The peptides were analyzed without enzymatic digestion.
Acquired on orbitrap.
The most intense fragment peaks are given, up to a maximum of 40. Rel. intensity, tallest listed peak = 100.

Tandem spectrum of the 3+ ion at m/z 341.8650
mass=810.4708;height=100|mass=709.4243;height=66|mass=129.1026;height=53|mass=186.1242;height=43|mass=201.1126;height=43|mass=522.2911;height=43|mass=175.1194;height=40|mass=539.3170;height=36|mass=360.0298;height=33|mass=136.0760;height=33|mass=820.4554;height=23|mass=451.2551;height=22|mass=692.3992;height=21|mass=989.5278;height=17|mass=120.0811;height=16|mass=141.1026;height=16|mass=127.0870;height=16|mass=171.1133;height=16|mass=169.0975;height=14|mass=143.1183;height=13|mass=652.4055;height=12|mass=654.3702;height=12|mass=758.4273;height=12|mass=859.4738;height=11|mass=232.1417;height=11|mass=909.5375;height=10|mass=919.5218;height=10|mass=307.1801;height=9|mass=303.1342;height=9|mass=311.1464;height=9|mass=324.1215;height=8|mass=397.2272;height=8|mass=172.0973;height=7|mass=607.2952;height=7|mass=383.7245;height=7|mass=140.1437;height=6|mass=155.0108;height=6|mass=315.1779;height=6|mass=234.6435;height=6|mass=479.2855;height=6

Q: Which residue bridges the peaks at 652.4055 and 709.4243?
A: Observed difference: 57.0188. Matching residue: glycine (G). Residue mass: 57.0215.

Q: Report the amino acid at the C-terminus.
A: Arginine (R)

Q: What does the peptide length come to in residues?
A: Residue count: 9.

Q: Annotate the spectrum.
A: 175.1194 [y1], 234.6435 [y3²⁺], 539.3170 [y4], 652.4055 [y5], 709.4243 [y6], 810.4708 [y7], 909.5375 [y8], 451.2551 [y3-NH3], 522.2911 [y4-NH3], 692.3992 [y6-NH3], 397.2272 [y7-NH3²⁺], 186.1242 [a2], 143.1183 [int. GI-CO], 171.1133 [int. GI]

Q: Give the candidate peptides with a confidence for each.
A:
- NVTGIAHRR (almost certain)